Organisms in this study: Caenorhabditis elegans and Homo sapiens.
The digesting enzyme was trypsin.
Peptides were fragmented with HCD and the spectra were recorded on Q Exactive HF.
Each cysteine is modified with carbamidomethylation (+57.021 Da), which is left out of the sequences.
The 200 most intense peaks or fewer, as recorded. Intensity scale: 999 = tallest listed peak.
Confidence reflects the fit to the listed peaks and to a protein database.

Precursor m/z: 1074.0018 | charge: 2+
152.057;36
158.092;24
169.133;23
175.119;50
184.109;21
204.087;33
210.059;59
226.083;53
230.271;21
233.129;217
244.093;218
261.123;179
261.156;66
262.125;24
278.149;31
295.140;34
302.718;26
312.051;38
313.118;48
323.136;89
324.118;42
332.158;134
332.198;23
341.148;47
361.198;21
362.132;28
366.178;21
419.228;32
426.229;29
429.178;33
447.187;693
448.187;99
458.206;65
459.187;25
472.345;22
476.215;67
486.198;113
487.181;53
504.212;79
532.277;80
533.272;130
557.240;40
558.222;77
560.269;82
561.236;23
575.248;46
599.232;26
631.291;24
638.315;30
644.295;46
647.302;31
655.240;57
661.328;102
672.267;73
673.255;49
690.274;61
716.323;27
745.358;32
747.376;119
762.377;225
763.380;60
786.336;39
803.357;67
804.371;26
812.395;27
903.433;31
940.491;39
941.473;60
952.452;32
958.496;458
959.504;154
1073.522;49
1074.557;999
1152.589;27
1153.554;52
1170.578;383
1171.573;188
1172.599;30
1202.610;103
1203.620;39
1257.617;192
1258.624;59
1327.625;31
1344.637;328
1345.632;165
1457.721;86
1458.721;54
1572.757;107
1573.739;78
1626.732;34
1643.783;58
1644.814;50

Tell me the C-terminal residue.
Lysine [K].

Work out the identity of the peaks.
* 226.08 = b2-H2O
* 233.13 = PY-CO internal
* 244.09 = b2
* 261.12 = PY internal
* 261.16 = y2
* 262.13 = PY internal+i
* 323.14 = b3-H2O
* 324.12 = b3-NH3
* 332.20 = y3
* 341.15 = b3
* 419.23 = y4
* 447.19 = PYAD internal
* 448.19 = PYAD internal+i
* 476.22 = a4
* 486.20 = b4-H2O
* 487.18 = b4-NH3
* 504.21 = b4
* 533.27 = y5
* 557.24 = b5-H2O
* 558.22 = b5-NH3
* 560.27 = PYADI internal
* 575.25 = b5
* 638.32 = PDPVTQ internal
* 644.30 = y6-NH3
* 647.30 = PYADIS internal
* 661.33 = y6
* 672.27 = b6-H2O
* 673.26 = b6-NH3
* 690.27 = b6
* 745.36 = y7-NH3
* 762.38 = y7
* 763.38 = y7+i
* 786.34 = b7-NH3
* 803.36 = b7
* 940.49 = y9-H2O
* 941.47 = y9-NH3
* 952.45 = y18²⁺
* 958.50 = y9
* 959.50 = y9+i
* 1152.59 = y11-H2O
* 1153.55 = y11-NH3
* 1170.58 = y11
* 1171.57 = y11+i
* 1257.62 = y12
* 1258.62 = y12+i
* 1327.63 = y13-NH3
* 1344.64 = y13
* 1345.63 = y13+i
* 1457.72 = y14
* 1458.72 = y14+i
* 1572.76 = y15
* 1626.73 = y16-NH3
* 1643.78 = y16

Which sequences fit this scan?
ENPYADISSPDPVTQNSANK, almost certain

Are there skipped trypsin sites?
No missed cleavages.

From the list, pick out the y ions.
y2, y3, y4, y5, y6, y7, y9, y11, y12, y13, y14, y15, y16 and y18.

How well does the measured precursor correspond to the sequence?
That is an error of +3.5 ppm, since the calculated m/z is 1073.9980.